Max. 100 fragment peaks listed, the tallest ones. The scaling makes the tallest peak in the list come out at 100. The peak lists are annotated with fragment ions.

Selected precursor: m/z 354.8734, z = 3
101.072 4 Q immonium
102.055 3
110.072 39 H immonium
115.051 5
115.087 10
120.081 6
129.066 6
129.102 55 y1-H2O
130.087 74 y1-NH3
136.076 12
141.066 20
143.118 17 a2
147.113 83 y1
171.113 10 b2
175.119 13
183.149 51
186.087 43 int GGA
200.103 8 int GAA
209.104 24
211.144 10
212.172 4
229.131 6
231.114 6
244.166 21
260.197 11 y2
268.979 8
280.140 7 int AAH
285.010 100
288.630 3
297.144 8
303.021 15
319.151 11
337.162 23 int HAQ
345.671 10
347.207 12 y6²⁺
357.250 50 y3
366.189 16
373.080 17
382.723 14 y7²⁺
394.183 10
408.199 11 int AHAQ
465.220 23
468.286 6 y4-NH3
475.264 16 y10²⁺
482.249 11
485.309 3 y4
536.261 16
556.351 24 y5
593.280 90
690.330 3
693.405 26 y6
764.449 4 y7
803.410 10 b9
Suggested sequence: LGGAAHAQPIK, very strong
Mods: none
Calculated mass: 1061.5982 Da
Precursor error: +0.2 ppm
Matched intensity: 50%
Bond coverage: 9 of 10
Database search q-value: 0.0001
Order not shown by the fragments: G3-A4

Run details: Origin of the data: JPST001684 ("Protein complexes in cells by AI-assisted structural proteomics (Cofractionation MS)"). Source organism: Bacillus subtilis subsp. subtilis str. 168. Experimental condition: strain: 168. Proteins were subjected to digestion with trypsin. Instrument = Q Exactive.